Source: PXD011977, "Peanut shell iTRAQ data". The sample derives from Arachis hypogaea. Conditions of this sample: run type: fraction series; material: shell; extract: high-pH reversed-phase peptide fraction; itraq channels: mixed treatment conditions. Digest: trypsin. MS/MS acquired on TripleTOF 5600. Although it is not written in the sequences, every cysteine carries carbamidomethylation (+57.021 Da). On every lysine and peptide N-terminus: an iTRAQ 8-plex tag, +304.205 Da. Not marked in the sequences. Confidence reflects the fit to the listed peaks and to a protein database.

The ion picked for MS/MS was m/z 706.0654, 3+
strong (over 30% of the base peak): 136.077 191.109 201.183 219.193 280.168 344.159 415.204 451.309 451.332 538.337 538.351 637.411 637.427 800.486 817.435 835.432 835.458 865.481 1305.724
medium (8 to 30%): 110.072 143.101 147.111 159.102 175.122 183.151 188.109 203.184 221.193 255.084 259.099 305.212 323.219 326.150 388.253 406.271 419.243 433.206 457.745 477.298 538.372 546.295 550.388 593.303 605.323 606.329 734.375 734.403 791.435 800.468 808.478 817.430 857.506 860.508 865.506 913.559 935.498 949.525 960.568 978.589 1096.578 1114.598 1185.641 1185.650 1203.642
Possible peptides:
- TAEQTPLSALYVSK	secure
Elemental formula: C81[13C]14H158N22[15N]2O29
Calculated mass: 2115.2037 Da
Precursor error: -13.8 ppm
Explained intensity: 30%
From protein: aldehyde dehydrogenase (NAD(+)) (Ahy_A05g022516, A0A445D0R5)
Position in protein: 226-239
Organism: Arachis hypogaea
Precursor neutral mass: 2115.174 Da
Order not fixed by the main ion series: T1-A2, P6-A9
Peaks accounted for:
y1: 451.309
y2: 538.351
y3: 637.411
y4: 800.486
y5: 913.559
b2: 477.298
b3: 606.329
b4: 734.403
b5: 835.458
b9: 1203.642
b5-H2O: 817.435
b8-H2O: 1114.598
b9-H2O: 1185.641
immonium Y: 136.077
tag ion: 305.212